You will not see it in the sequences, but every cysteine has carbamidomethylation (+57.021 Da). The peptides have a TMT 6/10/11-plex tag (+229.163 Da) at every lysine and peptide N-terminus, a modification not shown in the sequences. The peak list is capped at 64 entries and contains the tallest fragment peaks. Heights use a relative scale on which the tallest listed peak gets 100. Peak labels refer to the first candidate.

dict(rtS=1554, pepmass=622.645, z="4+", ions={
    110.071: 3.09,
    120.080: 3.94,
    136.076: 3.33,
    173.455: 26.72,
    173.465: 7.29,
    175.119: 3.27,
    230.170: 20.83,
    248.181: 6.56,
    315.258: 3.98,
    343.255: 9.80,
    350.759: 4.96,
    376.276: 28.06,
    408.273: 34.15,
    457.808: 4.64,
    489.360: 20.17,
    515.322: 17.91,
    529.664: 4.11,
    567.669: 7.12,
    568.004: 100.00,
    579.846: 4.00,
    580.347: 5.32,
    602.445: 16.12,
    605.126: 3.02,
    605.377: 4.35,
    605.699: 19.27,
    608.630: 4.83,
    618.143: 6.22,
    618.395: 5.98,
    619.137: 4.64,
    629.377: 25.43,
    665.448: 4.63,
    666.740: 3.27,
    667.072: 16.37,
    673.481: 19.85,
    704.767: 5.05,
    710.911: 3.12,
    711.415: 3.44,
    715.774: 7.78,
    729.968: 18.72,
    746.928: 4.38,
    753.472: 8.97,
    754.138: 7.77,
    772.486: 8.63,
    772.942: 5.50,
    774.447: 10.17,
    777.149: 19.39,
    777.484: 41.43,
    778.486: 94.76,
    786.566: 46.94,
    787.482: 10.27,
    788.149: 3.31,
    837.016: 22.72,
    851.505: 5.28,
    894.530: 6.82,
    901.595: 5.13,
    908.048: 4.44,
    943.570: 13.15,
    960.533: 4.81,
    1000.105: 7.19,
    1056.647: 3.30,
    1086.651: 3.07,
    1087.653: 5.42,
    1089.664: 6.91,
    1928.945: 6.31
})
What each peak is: 568.004 b(9)+++, 786.566 y(5), 408.273 b(3)++, 376.276 y(1), 629.377 b(11)+++, 837.016 y(11)++, 230.170 cleaved tag, 489.360 y(2), 673.481 y(4), 605.699 b(10)+++, 729.968 y(9)++, 515.322 b(5)++, 667.072 b(12)+++, 602.445 y(3), 943.570 b(11)++, 787.482 y(10)++, 343.255 b(1), 715.774 y(13)+++, 1000.105 b(12)++, 894.530 y(12)++, 618.143 prec-H2O++++, 618.395 prec-NH3++++, 580.347 b(6)++ 13C, 851.505 b(9)++, 901.595 y(6), 704.767 b(13)+++, 350.759 b(2)++, 457.808 b(4)++, 665.448 y(8)++, 908.048 b(10)++, 529.664 b(8)+++, 579.846 b(6)++, 315.258 a(1), 1056.647 b(13)++
Sequence: IKDVDEKADIALIK, firm, 99%
Mods: only the fixed ones
Chemical formula: C102[13C]16H203N21[15N]4O31
Calculated mass: 2486.5495 Da
Observed mass: 2486.551 Da

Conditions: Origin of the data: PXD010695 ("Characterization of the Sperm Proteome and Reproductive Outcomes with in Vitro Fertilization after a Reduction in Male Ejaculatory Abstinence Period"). The sample was taken from Homo sapiens. Recorded for this sample: material: sperm from semen; clinical group: normal. The protease used was trypsin. Spectra from Orbitrap Fusion, fragmentation method HCD.